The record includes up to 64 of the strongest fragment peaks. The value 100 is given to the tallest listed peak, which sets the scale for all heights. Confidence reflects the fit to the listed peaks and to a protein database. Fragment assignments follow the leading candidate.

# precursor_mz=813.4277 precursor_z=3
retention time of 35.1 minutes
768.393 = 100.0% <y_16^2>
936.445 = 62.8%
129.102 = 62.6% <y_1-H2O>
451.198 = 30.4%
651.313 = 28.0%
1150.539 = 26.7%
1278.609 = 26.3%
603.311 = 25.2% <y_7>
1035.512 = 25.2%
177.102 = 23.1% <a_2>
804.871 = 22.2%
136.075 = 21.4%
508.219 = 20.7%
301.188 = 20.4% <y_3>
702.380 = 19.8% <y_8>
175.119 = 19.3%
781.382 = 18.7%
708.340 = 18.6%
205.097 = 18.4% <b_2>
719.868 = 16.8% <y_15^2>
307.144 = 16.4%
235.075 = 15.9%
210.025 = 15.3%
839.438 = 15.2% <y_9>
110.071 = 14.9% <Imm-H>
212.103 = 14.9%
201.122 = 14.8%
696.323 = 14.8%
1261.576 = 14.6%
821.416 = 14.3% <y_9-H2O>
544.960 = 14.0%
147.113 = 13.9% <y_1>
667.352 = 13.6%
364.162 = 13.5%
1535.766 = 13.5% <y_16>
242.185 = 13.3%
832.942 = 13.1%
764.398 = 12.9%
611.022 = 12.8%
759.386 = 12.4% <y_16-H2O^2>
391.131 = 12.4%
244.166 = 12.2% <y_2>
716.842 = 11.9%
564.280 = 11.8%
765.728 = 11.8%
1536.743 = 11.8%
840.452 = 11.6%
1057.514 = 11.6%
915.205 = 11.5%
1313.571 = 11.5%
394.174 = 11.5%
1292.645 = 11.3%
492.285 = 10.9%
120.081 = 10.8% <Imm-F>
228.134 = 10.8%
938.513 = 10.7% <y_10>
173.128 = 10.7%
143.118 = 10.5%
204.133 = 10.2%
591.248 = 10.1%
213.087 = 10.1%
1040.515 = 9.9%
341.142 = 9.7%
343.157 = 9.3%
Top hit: GFVQTELKPPSTSQVHVGSSAGPK
Confidence: 90%
Other candidates: none found
Chemical formula: C107H172N30O35; Theoretical neutral mass: 2437.2601 Da; Mass error: +0.5 ppm; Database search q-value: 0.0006; Source protein: MICAL-like protein 2 (Micall2, Q3TN34); Residues: 304-327; Organism: Mus musculus; Stretches of unproven order: G1-F2, V3-K8, P10-Q14, G18-A21

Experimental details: Sampled organism(s): Mus musculus. Conditions of this sample: material: keratinocytes; genotype: Cre-inducible TurboID-MAP3K1 transgenic. Protease used: trypsin. Recorded with HCD fragmentation (instrument: Orbitrap Eclipse).